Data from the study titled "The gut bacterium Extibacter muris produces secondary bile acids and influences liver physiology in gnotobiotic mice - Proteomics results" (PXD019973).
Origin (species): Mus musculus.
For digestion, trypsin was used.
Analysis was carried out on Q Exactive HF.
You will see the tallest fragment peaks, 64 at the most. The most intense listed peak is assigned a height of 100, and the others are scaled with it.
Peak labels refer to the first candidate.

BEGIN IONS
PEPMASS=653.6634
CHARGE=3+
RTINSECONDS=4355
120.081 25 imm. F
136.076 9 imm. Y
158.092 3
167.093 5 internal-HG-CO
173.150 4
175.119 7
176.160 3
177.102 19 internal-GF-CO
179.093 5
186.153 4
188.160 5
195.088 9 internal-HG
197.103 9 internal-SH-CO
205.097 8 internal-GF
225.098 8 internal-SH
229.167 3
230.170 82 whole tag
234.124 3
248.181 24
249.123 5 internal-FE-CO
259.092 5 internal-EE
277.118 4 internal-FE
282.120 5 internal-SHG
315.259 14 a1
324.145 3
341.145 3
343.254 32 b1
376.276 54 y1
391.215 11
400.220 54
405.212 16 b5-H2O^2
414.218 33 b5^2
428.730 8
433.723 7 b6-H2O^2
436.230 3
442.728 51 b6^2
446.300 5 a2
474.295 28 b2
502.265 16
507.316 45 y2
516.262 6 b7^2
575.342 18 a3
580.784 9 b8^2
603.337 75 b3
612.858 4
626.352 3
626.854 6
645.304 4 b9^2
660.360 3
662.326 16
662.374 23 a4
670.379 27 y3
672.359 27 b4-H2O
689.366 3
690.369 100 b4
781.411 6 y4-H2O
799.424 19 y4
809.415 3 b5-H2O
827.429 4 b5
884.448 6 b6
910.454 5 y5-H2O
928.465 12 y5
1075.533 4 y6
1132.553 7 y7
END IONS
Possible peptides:
1. (+229.16)-LMESHGFEEYMK(+229.16) (high, 99%)
Error: +0.0 ppm; Share of listed intensity explained: 81%; Cleavages seen: 11 of 11; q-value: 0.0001; Order not fixed by the main ion series: none